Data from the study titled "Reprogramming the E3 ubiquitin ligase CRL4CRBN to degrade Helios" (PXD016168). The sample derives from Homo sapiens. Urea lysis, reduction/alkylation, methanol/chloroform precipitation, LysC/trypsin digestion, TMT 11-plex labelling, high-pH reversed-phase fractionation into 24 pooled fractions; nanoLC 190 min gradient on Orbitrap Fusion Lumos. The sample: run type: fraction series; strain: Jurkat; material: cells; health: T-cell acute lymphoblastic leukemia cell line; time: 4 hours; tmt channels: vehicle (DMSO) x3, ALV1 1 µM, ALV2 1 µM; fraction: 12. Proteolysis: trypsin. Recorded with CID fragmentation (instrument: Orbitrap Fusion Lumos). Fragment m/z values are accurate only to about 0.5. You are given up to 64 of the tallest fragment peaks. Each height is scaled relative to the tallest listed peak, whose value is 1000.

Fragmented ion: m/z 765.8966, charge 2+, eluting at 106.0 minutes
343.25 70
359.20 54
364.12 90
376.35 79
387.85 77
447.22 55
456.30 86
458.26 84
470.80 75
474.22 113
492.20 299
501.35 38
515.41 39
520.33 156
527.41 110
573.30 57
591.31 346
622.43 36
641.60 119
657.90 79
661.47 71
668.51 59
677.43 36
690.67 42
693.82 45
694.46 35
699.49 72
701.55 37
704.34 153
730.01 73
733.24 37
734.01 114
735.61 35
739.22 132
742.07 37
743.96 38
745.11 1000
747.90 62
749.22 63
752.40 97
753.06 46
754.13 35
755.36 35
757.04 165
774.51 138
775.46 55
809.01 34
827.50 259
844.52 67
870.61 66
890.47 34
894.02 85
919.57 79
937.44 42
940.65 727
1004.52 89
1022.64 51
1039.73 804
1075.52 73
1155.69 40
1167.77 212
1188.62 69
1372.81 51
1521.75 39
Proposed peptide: [TMT6plex]-ILANGEIVQDDD (0.99)
Modifications: a TMT 6/10/11-plex tag on the N-terminus
Theoretical neutral mass: 1529.7776 Da
Error: +0.7 ppm
Bond coverage: 8 of 11
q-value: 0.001
Protein: Protein FAM241B (FAM241B, Q96D05)
Neutral mass: 1529.779 Da
Residues the ladder does not order: G5-E6
Peak annotations:
343.25 70 = b1
359.20 54 = unassigned
364.12 90 = y3
376.35 79 = unassigned
387.85 77 = unassigned
447.22 55 = unassigned
456.30 86 = b2
458.26 84 = unassigned
470.80 75 = unassigned
474.22 113 = y4-H2O
492.20 299 = y4
501.35 38 = unassigned
515.41 39 = unassigned
520.33 156 = unassigned
527.41 110 = b3
573.30 57 = y5-H2O
591.31 346 = y5
622.43 36 = unassigned
641.60 119 = b4
657.90 79 = unassigned
661.47 71 = unassigned
668.51 59 = unassigned
677.43 36 = unassigned
690.67 42 = unassigned
693.82 45 = unassigned
694.46 35 = unassigned
699.49 72 = unassigned
701.55 37 = unassigned
704.34 153 = y6
730.01 73 = unassigned
733.24 37 = unassigned
734.01 114 = unassigned
735.61 35 = unassigned
739.22 132 = unassigned
742.07 37 = unassigned
743.96 38 = unassigned
745.11 1000 = unassigned
747.90 62 = unassigned
749.22 63 = unassigned
752.40 97 = unassigned
753.06 46 = unassigned
754.13 35 = unassigned
755.36 35 = unassigned
757.04 165 = precursor-H2O^2
774.51 138 = unassigned
775.46 55 = unassigned
809.01 34 = unassigned
827.50 259 = b6
844.52 67 = unassigned
870.61 66 = unassigned
890.47 34 = y8
894.02 85 = unassigned
919.57 79 = unassigned
937.44 42 = unassigned
940.65 727 = b7
1004.52 89 = y9
1022.64 51 = b8-NH3
1039.73 804 = b8
1075.52 73 = y10
1155.69 40 = unassigned
1167.77 212 = b9
1188.62 69 = y11
1372.81 51 = unassigned
1521.75 39 = unassigned